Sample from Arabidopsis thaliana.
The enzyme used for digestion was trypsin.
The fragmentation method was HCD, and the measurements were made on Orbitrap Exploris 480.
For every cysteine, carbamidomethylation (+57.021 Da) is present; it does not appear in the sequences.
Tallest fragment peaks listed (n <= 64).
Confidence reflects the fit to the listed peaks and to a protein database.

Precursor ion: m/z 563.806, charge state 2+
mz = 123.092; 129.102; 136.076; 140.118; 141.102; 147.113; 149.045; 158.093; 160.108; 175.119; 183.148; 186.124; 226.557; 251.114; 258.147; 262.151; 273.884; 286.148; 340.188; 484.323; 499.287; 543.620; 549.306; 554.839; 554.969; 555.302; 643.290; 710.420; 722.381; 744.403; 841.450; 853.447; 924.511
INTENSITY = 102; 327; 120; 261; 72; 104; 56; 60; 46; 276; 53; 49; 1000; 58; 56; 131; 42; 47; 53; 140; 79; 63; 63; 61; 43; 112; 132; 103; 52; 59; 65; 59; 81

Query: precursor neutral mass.
Using (m/z − 1.00728) × 2, the mass is 1125.597 Da.

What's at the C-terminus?
That is arginine (R).

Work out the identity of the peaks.
m/z 158.093: y1-NH3
m/z 175.119: y1
m/z 286.148: b2
m/z 340.188: int. EPI
m/z 484.323: y4
m/z 499.287: y8^2+
m/z 555.302: prec-NH3^2+
m/z 643.290: b5
m/z 710.420: y6
m/z 841.450: y7

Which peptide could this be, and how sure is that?
ERMPEPIVR, very high